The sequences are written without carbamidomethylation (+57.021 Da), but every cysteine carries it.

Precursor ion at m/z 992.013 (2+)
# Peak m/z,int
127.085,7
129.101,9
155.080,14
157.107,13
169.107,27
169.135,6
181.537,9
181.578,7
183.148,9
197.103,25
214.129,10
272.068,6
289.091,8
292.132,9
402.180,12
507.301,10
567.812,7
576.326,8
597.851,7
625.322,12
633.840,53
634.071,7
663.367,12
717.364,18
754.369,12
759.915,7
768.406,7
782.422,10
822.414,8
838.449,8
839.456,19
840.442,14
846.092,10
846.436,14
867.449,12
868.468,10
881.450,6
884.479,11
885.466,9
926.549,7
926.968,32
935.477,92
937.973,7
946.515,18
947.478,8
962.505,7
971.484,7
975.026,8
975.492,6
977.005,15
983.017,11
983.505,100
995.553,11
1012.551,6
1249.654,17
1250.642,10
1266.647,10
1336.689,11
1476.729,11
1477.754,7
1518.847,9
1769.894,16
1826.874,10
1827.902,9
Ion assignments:
m/z 292.132: y2 +CI
m/z 717.364: y6
m/z 1476.729: y12
m/z 1769.894: y15 +PPV
m/z 214.129: b2 +RG
m/z 507.301: b5 +PPV
m/z 754.369: b7 +SC
m/z 867.449: b8 +I
m/z 995.553: b9 +K
m/z 576.326: b10++ +R
m/z 633.840: b11++ +D
m/z 782.422: b14++ +SPI
m/z 402.180: y3-H2O
m/z 197.103: b2-NH3
m/z 567.812: b10-NH3++
m/z 1249.654: b11-NH3
m/z 625.322: b11-NH3++
m/z 839.456: a8
m/z 983.017: prec-H2O++
m/z 983.505: prec-NH3++
m/z 127.085: internal-GP-CO
m/z 155.080: internal-GP
Putative peptide: RGPPVSCIKRDSPIQCI
Certainty: 0.99
Elemental formula: C83H143N27O25S2; Explained intensity: 44%; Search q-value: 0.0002; From protein: Lactotransferrin (LTF, P02788); Measured neutral mass: 1982.011 Da; Residues whose order the peaks leave open: R1-G2, P3-V5, S6-C7, S12-I14, C16-I17

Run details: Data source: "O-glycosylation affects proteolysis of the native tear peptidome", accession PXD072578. The specimen is from Homo sapiens. The spectra come from peptides that were not subjected to protease digestion. Note that the data were acquired on Orbitrap Eclipse with HCD fragmentation.